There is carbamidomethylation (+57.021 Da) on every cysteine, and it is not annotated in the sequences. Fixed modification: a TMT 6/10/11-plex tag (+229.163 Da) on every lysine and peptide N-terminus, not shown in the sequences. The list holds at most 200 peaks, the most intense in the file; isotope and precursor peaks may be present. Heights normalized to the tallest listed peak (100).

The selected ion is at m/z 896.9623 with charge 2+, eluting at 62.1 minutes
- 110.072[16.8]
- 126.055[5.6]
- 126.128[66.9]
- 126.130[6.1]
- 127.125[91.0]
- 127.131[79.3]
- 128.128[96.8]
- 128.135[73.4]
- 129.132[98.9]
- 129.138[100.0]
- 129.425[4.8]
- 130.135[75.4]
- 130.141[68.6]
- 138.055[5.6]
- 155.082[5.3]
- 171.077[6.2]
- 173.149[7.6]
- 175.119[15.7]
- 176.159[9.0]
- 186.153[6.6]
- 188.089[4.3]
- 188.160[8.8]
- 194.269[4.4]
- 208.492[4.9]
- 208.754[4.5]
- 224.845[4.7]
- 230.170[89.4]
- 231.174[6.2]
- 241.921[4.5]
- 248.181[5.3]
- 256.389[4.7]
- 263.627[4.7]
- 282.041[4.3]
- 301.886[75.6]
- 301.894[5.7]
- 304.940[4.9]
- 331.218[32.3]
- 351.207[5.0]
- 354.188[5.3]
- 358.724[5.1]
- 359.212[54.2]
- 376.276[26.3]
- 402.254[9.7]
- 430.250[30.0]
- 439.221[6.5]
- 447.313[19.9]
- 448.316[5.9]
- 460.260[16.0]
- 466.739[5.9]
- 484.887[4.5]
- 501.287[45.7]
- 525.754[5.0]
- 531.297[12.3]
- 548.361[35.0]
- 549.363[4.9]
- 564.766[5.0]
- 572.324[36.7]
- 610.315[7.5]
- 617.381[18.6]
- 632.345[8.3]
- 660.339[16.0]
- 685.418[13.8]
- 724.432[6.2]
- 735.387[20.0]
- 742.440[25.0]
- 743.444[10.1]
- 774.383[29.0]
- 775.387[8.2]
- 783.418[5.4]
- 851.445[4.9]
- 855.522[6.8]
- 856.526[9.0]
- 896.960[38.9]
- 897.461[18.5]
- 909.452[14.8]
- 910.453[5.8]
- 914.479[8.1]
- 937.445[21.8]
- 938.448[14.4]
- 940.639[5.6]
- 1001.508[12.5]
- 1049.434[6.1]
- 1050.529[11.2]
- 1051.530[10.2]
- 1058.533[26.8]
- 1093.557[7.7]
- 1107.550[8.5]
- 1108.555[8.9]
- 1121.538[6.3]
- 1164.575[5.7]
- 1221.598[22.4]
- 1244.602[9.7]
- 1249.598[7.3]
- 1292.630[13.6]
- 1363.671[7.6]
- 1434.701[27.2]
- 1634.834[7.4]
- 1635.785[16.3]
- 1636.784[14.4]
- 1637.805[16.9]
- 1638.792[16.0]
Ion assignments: y1 +R (175.12), y12 (914.48), y13 +S (1001.51), y14 +G (1058.53), y15 +Y (1221.60), y16 +A (1292.63), y17 +A (1363.67), y18 +A (1434.70), b1 +E (359.21), b2 +A (430.25), b3 +A (501.29), b4 +A (572.32), b5 +Y (735.39), b11 (1121.54), b13 +AG (1249.60), a1 (331.22), a2 (402.25), precursor^2+ (896.96), whole tag (230.17), reporter (126.13), reporter (126.13), reporter (127.13), reporter (127.13), reporter (128.13), reporter (128.14), reporter (129.13), reporter (129.14), reporter (130.14), reporter (130.14), whole tag M+1 (231.17), precursor^2+ M+1 (897.46)
Best match: EAAAYGSGGGAAGAGLAGR
Estimated probability: 99%
Next best: none
PTMs: only the fixed ones; Elemental formula: C72[13C]4H122N23[15N]O26; Monoisotopic mass: 1791.9067 Da; Bonds covered: 10 of 18; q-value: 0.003; Source protein: Transcription factor GATA-4 (Gata4, Q08369); Observed mass: 1791.910 Da; Residues whose order the peaks leave open: G8-A11, A12-G13, A14-G18

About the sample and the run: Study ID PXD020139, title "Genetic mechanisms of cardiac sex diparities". Sample origin: Mus musculus. The study examines sex differences in mouse heart proteomes across the genetically diverse Collaborative Cross founder strains, in four core genotypes mice separating hormonal from chromosomal effects, and in embryonic day 9.5 hearts. Adult hearts were quantified with TMT 10-plex sets mixing sexes and strains or genotypes; embryonic hearts were analysed label-free. The protein sample was treated with trypsin for digestion. Instrument and fragmentation method: Q Exactive HF, HCD.